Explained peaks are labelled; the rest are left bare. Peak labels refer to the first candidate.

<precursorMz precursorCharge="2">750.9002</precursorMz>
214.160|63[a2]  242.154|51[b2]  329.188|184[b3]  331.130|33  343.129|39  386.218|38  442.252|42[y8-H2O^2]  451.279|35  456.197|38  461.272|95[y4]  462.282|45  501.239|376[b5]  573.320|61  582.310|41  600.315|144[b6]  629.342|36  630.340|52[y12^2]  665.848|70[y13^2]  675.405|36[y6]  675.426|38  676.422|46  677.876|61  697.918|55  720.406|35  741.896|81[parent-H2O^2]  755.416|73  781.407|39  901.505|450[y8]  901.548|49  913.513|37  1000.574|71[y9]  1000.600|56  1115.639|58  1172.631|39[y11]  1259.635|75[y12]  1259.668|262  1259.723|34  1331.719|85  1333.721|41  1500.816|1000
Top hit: (cam)-IASGDVPETIEGKK
Match probability: 0.90
Close rivals: none in contention
Modifications: carbamidomethylation on the N-terminus; Bond coverage: 7 of 13; Order taken from the database: G4-D5, P7-E8, T9-I10, E11-K14

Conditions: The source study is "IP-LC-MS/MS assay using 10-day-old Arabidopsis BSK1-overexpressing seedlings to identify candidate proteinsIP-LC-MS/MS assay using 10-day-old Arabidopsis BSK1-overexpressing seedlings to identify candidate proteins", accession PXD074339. Taxon: Arabidopsis thaliana. Conditions of this sample: material: seedlings; time: 10 days; extract: anti-GFP immunoprecipitation. The digestion used trypsin. The peptide ions were fragmented by CID; the mass spectrometer was timsTOF Pro.